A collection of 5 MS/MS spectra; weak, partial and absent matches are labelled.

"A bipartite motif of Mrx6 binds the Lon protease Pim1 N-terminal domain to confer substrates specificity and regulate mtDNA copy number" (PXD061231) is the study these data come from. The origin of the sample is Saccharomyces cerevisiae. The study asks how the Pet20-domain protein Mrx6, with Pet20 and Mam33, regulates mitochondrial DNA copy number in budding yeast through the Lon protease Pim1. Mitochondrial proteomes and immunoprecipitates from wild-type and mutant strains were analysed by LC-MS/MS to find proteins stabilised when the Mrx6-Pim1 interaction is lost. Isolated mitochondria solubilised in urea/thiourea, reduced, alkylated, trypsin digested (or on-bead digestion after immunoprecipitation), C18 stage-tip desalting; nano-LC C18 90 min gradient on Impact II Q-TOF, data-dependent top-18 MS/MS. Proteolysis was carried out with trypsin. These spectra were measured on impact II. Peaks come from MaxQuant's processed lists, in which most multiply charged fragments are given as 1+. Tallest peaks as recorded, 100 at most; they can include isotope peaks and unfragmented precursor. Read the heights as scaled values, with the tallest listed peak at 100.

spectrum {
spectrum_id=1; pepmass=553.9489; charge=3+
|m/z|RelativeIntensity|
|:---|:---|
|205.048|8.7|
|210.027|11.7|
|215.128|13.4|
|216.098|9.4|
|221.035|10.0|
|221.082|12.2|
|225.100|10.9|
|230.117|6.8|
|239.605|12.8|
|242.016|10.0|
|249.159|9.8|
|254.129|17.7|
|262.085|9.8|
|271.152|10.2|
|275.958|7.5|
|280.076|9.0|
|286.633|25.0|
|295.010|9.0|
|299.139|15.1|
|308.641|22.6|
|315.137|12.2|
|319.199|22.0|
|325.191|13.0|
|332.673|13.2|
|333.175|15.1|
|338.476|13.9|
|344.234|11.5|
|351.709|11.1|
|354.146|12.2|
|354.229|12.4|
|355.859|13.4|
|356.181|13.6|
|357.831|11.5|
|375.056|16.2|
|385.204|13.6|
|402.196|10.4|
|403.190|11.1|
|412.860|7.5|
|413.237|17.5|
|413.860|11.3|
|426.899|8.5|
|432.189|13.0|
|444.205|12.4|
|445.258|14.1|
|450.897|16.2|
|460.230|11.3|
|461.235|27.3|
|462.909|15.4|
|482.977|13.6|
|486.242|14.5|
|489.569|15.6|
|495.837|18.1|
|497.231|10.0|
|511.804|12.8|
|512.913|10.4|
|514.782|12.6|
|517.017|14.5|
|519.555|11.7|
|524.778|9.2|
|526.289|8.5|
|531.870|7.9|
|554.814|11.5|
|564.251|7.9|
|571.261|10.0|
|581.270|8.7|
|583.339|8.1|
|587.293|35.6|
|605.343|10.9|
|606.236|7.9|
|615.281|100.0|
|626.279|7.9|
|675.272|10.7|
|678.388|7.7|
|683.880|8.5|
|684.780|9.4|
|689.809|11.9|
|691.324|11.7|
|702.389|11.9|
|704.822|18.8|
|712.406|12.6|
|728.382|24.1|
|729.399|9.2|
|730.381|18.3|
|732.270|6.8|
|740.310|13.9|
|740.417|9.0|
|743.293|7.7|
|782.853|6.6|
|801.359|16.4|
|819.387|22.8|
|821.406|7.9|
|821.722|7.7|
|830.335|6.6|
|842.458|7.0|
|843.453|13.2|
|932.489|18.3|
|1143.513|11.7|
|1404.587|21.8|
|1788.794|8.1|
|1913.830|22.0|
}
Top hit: NRNETIIQETQGEK [0.98]
Marked peaks:
b5	615.281
a5	587.293
y4	461.235
b6	728.382
y7	819.387
b2-NH3	254.129
y7-H2O	801.359
b5-H2O++	299.139
y3	333.175
b6-NH3++	356.181
y4-NH3	444.205
y6	691.324
b2	271.152

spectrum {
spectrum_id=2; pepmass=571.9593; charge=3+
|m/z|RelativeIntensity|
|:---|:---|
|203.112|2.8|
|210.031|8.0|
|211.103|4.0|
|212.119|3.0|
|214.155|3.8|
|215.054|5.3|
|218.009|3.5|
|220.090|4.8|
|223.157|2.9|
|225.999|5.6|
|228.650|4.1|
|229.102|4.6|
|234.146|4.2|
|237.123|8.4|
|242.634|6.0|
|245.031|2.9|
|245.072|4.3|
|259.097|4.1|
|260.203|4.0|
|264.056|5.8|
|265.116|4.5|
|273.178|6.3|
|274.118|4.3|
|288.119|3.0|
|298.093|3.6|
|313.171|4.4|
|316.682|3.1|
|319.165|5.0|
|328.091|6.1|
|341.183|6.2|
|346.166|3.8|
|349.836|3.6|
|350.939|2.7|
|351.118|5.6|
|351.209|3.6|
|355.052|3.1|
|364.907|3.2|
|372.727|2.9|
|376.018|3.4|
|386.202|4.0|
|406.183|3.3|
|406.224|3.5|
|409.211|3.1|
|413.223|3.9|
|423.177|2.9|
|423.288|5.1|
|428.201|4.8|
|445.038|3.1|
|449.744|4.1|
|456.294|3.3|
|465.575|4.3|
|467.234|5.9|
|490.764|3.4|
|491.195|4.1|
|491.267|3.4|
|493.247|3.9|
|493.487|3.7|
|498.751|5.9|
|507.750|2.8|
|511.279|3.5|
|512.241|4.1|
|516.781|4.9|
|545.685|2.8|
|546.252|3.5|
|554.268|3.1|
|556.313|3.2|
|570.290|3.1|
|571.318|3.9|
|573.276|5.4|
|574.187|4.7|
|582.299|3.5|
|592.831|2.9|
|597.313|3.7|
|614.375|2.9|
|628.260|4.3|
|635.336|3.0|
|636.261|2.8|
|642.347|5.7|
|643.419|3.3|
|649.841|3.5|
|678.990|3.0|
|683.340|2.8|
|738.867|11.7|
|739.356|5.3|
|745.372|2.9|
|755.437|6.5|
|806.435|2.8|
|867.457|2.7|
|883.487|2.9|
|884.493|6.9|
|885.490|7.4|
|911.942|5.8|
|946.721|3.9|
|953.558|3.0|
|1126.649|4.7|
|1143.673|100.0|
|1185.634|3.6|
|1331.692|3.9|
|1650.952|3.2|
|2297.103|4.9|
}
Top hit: LNVGDLATTEEDPLAR [0.60] or other [0.40]
Marked peaks:
y4++	228.650
y4	456.294
y9-NH3++	507.750
y6-NH3	683.340
b9-H2O	867.457

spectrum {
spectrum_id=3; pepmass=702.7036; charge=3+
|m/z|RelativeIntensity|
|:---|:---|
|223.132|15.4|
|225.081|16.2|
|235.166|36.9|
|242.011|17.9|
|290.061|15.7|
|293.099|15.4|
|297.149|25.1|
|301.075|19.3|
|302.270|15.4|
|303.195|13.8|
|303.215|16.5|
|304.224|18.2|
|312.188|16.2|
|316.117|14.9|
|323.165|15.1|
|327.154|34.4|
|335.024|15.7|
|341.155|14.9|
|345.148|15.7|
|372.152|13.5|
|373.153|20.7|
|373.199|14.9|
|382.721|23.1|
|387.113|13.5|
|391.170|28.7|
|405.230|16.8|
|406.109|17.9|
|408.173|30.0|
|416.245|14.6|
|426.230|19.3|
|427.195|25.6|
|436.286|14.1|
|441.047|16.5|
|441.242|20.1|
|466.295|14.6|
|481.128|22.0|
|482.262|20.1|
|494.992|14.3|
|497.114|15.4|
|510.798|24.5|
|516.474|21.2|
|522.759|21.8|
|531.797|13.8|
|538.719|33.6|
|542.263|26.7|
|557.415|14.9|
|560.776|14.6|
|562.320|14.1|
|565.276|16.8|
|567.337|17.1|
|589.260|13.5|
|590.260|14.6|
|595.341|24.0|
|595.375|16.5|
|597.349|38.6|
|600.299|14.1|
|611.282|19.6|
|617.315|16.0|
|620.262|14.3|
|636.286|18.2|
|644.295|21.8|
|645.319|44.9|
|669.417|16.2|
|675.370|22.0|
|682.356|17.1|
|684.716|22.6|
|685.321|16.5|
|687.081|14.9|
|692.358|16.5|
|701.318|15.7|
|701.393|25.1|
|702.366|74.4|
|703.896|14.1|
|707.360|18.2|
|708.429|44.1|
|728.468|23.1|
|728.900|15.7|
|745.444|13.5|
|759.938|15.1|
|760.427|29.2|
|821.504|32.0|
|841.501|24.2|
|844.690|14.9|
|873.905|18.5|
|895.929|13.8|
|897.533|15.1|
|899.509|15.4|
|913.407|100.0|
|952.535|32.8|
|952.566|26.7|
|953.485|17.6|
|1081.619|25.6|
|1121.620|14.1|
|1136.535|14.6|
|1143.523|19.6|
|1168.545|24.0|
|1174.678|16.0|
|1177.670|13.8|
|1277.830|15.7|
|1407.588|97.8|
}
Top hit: AWDTNPEVLQMLIAYITK [0.90]
Marked peaks:
b8	913.407
y6	708.429
y10++	597.349
y7	821.504
y8	952.566
y5	595.341
b3	373.153
y13++	759.938
b10-H2O	1136.535
y9-H2O++	531.797

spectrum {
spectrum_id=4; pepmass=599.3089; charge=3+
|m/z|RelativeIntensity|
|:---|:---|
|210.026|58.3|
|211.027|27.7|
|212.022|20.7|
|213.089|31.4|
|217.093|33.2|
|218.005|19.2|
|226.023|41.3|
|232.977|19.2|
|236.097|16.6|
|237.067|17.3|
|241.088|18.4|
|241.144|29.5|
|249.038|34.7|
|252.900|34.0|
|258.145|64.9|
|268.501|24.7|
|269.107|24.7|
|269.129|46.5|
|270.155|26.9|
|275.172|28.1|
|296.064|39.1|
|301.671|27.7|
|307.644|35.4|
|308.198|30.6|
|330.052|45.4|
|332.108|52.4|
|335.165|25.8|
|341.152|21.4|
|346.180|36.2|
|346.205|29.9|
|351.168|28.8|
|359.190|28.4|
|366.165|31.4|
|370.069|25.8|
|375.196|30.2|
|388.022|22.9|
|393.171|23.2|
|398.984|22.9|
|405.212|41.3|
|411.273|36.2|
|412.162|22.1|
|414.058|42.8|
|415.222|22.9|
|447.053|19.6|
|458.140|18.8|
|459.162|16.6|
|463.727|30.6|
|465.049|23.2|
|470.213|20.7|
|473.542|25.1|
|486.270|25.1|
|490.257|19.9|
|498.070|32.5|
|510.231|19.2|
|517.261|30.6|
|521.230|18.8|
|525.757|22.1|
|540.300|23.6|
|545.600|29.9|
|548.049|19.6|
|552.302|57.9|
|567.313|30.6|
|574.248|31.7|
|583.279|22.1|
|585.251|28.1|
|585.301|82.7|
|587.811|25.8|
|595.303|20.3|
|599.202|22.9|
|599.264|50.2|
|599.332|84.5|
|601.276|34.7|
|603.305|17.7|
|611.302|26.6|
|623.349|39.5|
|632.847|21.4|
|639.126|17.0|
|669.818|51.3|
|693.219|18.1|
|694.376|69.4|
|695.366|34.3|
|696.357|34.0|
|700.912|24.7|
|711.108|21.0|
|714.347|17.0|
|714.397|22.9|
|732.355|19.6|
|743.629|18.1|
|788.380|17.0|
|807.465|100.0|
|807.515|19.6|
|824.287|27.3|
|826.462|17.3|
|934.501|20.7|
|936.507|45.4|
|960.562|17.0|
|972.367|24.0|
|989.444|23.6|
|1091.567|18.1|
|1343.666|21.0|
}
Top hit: YQLPTEQEIAAYIEK [0.99]
Marked peaks:
y7	807.465
b5-H2O	585.301
y6	694.376
y2-H2O	258.145
y4	552.302
y8	936.507
b3	405.212
y5	623.349
y12++	696.357
internal PTEQE	585.251
b8	989.444
b6	732.355
b5	603.305
b6-H2O	714.347

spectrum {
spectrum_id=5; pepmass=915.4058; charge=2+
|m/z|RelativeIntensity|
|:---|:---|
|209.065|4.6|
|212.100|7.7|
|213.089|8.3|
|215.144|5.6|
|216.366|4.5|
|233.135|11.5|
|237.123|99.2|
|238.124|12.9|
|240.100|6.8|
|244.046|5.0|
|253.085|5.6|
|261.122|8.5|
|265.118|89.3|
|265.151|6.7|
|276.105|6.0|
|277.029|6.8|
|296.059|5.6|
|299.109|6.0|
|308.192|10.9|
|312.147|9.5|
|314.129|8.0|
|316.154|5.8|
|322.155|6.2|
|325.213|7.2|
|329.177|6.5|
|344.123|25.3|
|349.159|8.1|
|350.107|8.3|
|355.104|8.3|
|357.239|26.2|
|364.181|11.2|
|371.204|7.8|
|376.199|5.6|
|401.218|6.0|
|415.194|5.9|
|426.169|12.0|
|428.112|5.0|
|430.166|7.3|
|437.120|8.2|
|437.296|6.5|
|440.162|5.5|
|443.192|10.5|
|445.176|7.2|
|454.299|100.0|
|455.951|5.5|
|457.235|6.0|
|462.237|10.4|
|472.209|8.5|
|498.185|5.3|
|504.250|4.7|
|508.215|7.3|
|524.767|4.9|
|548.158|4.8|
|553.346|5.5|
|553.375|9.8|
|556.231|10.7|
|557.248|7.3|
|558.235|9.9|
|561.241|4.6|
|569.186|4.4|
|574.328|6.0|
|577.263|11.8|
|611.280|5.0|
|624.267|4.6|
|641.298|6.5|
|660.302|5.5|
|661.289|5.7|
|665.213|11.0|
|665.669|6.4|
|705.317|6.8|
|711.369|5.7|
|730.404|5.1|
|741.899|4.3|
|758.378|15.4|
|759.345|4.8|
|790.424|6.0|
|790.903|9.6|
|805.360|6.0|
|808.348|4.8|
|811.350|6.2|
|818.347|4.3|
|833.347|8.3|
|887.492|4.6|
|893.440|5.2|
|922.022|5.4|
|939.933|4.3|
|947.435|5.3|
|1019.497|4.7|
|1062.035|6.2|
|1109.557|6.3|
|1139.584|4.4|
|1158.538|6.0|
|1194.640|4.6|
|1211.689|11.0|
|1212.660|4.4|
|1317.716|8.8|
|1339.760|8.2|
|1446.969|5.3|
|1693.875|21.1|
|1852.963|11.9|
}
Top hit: NPGDSSNSFLSFDEWK [0.90]
Marked peaks:
y4	577.263
y3	462.237
b2	212.100
y6	811.350
y9	1158.538